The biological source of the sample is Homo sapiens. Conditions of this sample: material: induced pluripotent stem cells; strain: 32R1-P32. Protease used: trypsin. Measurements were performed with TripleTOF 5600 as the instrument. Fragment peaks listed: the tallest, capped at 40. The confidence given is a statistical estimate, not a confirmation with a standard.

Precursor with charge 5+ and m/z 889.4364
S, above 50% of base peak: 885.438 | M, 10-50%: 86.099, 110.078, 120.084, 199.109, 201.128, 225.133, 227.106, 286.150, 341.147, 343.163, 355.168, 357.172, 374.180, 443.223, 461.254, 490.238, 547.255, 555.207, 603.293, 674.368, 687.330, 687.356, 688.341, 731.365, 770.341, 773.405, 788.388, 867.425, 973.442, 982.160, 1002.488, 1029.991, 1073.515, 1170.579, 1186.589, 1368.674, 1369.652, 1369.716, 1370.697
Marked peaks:
m/z 461.25: y3
m/z 687.36: y5
m/z 788.39: y6
m/z 885.44: y7
m/z 443.22: y7^2+
m/z 1170.58: y10
m/z 1368.67: y12
m/z 1029.99: y18^2+
m/z 731.37: b7
m/z 1073.52: b10
m/z 1186.59: b11
m/z 867.43: y7-H2O
m/z 357.17: internal-DLQ
m/z 86.10: immonium L/I
Candidates:
  GLDLQGFLNDLENAPEFSIVVLHAC(cam)AHNPTGIDPTPEQWK	probable
Formula: C199H300N52O62S | Error: -4.2 ppm | Explained intensity: 42% | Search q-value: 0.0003 | From protein: Aspartate aminotransferase, cytoplasmic (GOT1, P17174) | Residues: 168-207 | Organism: Homo sapiens | Observed mass: 4442.146 Da